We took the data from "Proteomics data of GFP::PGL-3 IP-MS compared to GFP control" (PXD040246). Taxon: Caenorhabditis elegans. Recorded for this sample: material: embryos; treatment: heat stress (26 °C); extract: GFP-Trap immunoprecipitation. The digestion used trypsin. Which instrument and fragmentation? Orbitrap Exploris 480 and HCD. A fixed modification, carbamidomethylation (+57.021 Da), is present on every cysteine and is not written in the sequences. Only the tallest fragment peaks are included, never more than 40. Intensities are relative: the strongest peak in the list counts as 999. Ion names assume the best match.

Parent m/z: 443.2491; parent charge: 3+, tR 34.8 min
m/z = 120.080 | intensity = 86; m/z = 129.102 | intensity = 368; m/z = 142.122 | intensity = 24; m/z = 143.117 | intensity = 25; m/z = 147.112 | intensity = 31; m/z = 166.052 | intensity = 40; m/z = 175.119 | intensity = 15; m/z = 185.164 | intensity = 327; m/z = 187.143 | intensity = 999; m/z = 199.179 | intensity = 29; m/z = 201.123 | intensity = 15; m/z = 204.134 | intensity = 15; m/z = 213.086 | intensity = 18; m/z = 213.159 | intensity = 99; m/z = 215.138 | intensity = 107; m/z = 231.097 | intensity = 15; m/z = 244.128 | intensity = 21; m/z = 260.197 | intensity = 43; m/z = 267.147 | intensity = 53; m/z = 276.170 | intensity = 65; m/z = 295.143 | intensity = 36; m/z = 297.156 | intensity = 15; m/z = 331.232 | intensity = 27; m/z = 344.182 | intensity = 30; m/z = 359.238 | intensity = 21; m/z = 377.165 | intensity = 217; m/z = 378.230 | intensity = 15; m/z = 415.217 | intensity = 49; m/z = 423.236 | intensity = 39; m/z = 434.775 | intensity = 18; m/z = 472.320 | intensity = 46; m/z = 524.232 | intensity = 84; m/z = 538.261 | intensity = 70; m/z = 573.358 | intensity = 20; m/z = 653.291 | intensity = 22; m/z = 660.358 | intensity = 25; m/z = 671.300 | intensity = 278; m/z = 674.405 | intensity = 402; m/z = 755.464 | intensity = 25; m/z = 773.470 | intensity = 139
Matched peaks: 175.119 (y1 +R), 359.238 (y3 +AI), 472.320 (y4 +L)
Peptide: TAQAADQAVLAIR
Certainty: leaning
Not ruled out: none found
Observed mass: 1326.725 Da